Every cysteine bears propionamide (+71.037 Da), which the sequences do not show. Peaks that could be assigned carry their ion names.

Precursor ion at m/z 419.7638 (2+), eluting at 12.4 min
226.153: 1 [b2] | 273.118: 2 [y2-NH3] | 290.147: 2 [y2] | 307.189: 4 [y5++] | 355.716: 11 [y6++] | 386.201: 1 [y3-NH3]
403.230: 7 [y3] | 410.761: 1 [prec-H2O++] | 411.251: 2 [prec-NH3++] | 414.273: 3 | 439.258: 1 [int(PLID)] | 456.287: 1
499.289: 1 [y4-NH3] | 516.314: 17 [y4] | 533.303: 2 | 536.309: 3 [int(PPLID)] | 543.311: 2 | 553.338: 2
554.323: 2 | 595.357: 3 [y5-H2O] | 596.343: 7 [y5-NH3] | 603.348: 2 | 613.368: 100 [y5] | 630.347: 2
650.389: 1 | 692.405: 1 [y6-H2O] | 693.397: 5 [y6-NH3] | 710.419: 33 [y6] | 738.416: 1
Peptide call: KPPLIDR
Match confidence: 0.99
Runners-up: none
Theoretical neutral mass: 837.5072 Da
Intensity explained: 92%
Bond coverage: 5 of 6

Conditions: Biological source: Homo sapiens. Sample conditions: material: cerebral cortex; clinical group: chronic traumatic encephalopathy; extract: sarkosyl-insoluble fraction. The proteins underwent trypsin digestion. Acquisition was done on timsTOF Pro.